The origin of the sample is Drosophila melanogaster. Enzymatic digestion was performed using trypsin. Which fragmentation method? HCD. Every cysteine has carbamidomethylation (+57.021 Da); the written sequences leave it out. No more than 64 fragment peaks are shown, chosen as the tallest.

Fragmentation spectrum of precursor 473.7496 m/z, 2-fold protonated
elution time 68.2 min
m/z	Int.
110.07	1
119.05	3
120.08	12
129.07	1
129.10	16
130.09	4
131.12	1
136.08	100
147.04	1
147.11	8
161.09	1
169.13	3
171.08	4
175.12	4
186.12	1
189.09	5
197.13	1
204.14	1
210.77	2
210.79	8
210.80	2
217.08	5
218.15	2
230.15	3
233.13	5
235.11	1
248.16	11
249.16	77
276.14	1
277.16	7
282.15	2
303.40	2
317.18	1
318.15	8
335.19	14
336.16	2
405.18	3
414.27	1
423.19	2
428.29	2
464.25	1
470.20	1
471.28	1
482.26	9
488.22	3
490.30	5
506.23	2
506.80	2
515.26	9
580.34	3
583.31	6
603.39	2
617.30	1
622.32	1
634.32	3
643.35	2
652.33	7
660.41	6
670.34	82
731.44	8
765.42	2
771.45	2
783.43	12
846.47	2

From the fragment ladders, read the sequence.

Precursor m/z 473.7496 at 2+ works out to 945.485 Da neutral mass.

We read the y series from the C-terminus, starting from water plus a proton (19.018):
y1 147.11: +128.09 = K
y2 248.16: +101.05 = T
y3 335.19: +87.03 = S
y4 482.26: +147.07 = F
y5 583.31: +101.05 = T
y6 670.34: +87.03 = S
y7 783.43: +113.09 = L/I
Remainder from the last y ion to MH+: 163.06 = Y

With a calculated mass of 945.481 Da, YISTFSTK is the matched peptide. These steps cannot tell L from I.

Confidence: high
Identified fragments:
y1: 147.11
y2: 248.16
y3: 335.19
y4: 482.26
y5: 583.31
y6: 670.34
y7: 783.43
b2: 277.16
y1-H2O: 129.10
y1-NH3: 130.09
y2-H2O: 230.15
y3-H2O: 317.18
y4-H2O: 464.25
y6-H2O: 652.33
y7-H2O: 765.42
a2: 249.16
int. ST-CO: 161.09
int. ST-H2O: 171.08
int. ST: 189.09
int. FS: 235.11
int. STF-H2O: 318.15
int. STF: 336.16
int. STFS: 423.19
immonium F: 120.08
immonium Y: 136.08
Probable second peptide in the scan: TDAGLTITR, 2+, precursor 474.26. Ions: y1 175.12, b2 217.08, y4 490.30, y5 603.39, y6 660.41, y7 731.44, y8 846.47